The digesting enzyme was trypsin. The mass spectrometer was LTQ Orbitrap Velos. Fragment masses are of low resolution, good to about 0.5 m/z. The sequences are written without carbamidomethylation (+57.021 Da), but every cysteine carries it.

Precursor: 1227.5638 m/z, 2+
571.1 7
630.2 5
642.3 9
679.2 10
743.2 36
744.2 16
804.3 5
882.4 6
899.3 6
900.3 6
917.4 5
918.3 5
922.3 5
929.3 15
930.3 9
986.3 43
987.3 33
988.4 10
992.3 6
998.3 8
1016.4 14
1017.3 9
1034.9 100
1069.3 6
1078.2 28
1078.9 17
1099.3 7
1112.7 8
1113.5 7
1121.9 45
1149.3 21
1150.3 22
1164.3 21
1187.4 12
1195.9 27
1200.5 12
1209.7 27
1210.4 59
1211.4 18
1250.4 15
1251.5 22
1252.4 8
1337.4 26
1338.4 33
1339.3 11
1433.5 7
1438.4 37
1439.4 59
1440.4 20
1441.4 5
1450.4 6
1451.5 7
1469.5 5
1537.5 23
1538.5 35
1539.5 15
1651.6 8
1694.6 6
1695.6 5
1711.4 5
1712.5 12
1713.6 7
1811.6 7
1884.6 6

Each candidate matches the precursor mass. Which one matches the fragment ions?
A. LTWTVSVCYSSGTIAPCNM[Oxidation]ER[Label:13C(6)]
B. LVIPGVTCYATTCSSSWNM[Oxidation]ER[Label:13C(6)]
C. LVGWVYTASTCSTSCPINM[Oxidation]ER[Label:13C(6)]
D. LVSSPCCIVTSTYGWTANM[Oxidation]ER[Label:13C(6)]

LVSSPCCIVTSTYGWTANM[Oxidation]ER[Label:13C(6)], choice D.

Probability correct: 99%
Interpreted peaks: y4 = 571.1 | y5 = 642.3 | y6 = 743.2 | y7 = 929.3 | y8 = 986.3 | y9 = 1149.3 | y10 = 1250.4 | y11 = 1337.4 | y12 = 1438.4 | y13 = 1537.5 | y17++ = 1034.9 | y19++ = 1121.9 | b7 = 804.3 | b8 = 917.4 | b9 = 1016.4 | b8-H2O = 899.3 | b9-H2O = 998.3 | b10-H2O = 1099.3 | b13-H2O = 1450.4 | b13-NH3 = 1451.5 | b15-NH3 = 1694.6 | y6 isotope = 744.2 | y7 isotope = 930.3 | y8 isotope = 987.3 | b9 isotope = 1017.3 | b15-NH3 isotope = 1695.6